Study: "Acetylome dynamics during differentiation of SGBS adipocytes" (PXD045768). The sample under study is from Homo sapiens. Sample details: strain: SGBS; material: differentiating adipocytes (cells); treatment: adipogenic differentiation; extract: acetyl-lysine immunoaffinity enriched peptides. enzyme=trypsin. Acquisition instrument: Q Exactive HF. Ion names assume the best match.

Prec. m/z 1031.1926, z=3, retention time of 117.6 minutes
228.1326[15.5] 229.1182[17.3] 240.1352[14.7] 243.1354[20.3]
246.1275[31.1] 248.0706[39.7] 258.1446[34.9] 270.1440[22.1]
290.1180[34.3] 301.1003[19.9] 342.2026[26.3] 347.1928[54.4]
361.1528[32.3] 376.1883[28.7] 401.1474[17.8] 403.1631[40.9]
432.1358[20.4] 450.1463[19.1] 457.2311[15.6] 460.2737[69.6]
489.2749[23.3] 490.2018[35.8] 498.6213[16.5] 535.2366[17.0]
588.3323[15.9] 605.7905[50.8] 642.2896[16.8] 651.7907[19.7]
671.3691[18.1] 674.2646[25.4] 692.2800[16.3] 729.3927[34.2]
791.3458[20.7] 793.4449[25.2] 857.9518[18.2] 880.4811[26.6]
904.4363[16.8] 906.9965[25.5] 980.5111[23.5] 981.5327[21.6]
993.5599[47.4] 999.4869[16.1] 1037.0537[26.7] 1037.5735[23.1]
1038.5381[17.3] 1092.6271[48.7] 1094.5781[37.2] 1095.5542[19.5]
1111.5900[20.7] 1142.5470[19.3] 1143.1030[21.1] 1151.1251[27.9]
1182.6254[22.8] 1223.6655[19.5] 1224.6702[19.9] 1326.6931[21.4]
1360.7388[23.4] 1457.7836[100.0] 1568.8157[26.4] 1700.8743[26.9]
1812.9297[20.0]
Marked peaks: 347.1928 = y3 +AEK, 460.2737 = y4 +L, 793.4449 = y7 +SFV, 880.4811 = y8 +S, 993.5599 = y9 +L, 1092.6271 = y10 +V, 1223.6655 = y11 +M, 1360.7388 = y12 +H, 1457.7836 = y13 +P, 729.3927 = y13(2+), 906.9965 = y16(2+) +LNQ, 980.5111 = y17(2+) +F, 1037.0537 = y18(2+) +L, 1094.5781 = y19(2+) +D, 1151.1251 = y20(2+) +L, 290.1180 = b3 +MAS, 450.1463 = b4 +C[+57.0215], 692.2800 = b6 +LE, 791.3458 = b7 +V, 904.4363 = b8 +L, 258.1446 = y2-H2O, 1568.8157 = y14-NH3, 432.1358 = b4-H2O, 674.2646 = b6-H2O, 228.1326 = internal LN, 229.1182 = internal EV, 243.1354 = internal LE, 248.0706 = internal SC[+57.0215], 342.2026 = internal LEV, 361.1528 = internal SC[+57.0215]L, 376.1883 = internal DLF, 403.1631 = internal C[+57.0215]LE, 457.2311 = internal EVLD, 489.2749 = internal LDLF, 1224.6702 = y11 isotope
Interpretation: MASC[+57.0215]LEVLDLFLNQPHMVLSSFVLAEK, probability 99%
Precursor error: -1.1 ppm
Explained intensity: 66%
Cleavages seen: 17 of 26
Species: Homo sapiens
Observed mass: 3090.556 Da
Order not fixed by the main ion series: M1-S3, L5-E6, L12-Q14, S21-V23, A25-K27